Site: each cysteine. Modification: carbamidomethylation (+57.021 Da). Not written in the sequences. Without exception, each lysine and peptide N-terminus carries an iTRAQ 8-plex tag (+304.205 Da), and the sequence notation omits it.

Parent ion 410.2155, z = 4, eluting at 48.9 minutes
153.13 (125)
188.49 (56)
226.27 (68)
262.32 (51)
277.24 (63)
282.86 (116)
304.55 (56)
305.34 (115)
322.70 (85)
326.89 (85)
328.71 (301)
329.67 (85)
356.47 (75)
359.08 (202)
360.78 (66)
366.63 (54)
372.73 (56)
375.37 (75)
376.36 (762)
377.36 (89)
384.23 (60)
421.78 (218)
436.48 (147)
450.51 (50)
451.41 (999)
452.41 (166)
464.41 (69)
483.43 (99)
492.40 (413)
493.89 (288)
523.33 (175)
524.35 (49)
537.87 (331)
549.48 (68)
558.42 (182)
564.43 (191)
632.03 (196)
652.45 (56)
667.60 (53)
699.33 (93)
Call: AFEDCM(+15.99)LK 0.99
PTMs: oxidation on M6
Elemental formula: C57[13C]14H116N16[15N]2O21S2
Theoretical neutral mass: 1636.8414 Da
Matched intensity: 64%
Cleavages seen: 7 of 7
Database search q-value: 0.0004
Protein match: Ectonucleoside triphosphate diphosphohydrolase 3 (Entpd3, A0A0G2K5S7)
Location: 116-123
Residues the ladder does not order: none
Peak labels: {"y_1++": 226.27, "y_2++": 282.86, "b_3++": 326.89, "y_3++": 356.47, "b_4-H2O++": 375.37, "b_1+": 376.36, "b_1+ isotope": 377.36, "b_4++": 384.23, "y_4++": 436.48, "y_1+": 451.41, "y_1+ isotope": 452.41, "b_5++": 464.41, "y_5++": 493.89, "b_2+": 523.33, "b_2+ isotope": 524.35, "b_6++": 537.87, "y_6++": 558.42, "y_2+": 564.43, "y_7++": 632.03, "b_3+": 652.45}

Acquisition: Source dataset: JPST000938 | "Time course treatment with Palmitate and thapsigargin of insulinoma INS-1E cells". Organism(s): Rattus rattus. The sample: material: INS-1E insulinoma cells; strain: INS-1E. Peptides were produced with trypsin as the protease. Note that the data were acquired on LTQ Orbitrap Velos with CID fragmentation. Low-resolution MS/MS; allow 0.5 m/z on fragment masses.